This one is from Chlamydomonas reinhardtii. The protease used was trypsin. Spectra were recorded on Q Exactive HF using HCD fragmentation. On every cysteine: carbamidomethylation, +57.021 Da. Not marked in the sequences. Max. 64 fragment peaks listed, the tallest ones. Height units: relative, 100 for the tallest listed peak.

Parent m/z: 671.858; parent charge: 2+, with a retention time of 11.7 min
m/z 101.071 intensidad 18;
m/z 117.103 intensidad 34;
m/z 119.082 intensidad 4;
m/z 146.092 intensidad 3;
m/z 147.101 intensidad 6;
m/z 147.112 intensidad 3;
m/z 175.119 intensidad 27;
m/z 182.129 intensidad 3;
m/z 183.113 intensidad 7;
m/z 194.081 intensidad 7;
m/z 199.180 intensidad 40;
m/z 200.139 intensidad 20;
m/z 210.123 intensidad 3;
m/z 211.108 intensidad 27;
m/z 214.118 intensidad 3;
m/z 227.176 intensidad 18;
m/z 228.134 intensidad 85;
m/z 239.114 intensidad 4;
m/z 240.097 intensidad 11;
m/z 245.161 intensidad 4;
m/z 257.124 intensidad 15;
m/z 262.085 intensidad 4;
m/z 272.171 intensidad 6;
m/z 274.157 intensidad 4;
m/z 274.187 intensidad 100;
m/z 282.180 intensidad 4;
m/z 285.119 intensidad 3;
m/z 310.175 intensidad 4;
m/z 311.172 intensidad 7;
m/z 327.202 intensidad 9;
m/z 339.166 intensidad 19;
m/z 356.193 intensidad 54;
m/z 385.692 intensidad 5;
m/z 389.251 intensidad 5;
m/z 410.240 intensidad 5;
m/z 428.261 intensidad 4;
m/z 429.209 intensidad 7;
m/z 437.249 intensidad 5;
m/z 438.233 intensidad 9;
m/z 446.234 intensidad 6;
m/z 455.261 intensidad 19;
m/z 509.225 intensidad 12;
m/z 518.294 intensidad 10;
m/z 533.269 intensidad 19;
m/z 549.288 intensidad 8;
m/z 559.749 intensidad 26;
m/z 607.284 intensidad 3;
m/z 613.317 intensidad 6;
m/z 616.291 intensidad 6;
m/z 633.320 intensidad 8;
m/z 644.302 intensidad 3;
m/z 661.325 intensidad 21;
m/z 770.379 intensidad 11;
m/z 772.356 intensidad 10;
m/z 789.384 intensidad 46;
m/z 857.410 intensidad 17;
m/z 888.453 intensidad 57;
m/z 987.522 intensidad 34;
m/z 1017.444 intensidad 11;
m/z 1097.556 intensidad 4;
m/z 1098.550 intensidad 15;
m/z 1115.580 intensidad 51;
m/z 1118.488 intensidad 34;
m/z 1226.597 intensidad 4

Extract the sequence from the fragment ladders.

The 2+ precursor at m/z 671.858 corresponds to a neutral mass of 1341.701 Da.

Beginning at water plus a proton (19.018), read the y ions from the C-terminus:
y1 175.119: +156.101 = R
y2 274.187: +99.068 = V
y4 446.234: +172.047 = a gap, perhaps D + G
y5 533.269: +87.035 = S
y6 661.325: +128.056 = Q
y7 789.384: +128.059 = Q
y8 888.453: +99.069 = V
y9 987.522: +99.069 = V
y10 1115.580: +128.058 = Q
How far from the last y ion to MH+? 227.13 = a gap, perhaps A + R, or L/I + N, or Q + V

Start at 1.007 (a proton) and follow the b series from the N-terminus:
b2 228.134: +227.127 = a gap, perhaps A + R, or L/I + N, or Q + V
b3 356.193: +128.059 = Q
b4 455.261: +99.068 = V

Putting the steps together: <gap 227.127>QVVQQS<gap 172.047>VR. This is not a full sequence.

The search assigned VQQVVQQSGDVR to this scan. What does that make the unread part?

VQ weighs 227.127, for the gap of 227.127.
GD weighs 172.048, for the gap of 172.047.
Its calculated mass is 1341.700 Da, and the precursor gives 1341.701.

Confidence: 0.99
Matched peaks: {"y(1)": 175.119, "y(2)": 274.187, "y(4)": 446.234, "y(5)": 533.269, "y(6)": 661.325, "y(7)": 789.384, "y(8)": 888.453, "y(9)": 987.522, "y(10)": 1115.580, "b(2)": 228.134, "b(3)": 356.193, "b(4)": 455.261, "y(4)-NH3": 429.209, "y(6)-NH3": 644.302, "y(7)-NH3": 772.356, "y(10)-NH3": 1098.550, "y(10)-H2O 2+": 549.288, "y(11)-H2O 2+": 613.317, "b(2)-H2O": 210.123, "b(2)-NH3": 211.108, "b(3)-NH3": 339.166, "b(4)-H2O": 437.249, "b(4)-NH3": 438.233, "a(2)": 200.139, "internal-QQ": 257.124, "internal-QVV": 327.202, "immonium Q": 101.071}
Another precursor seems to contribute: IITCSHDETIR (2+, m/z 672.83): b(2) 227.176, y(3) 389.251, y(4) 518.294, y(5) 633.320, y(6) 770.379, y(7) 857.410, y(8) 1017.444, y(9) 1118.488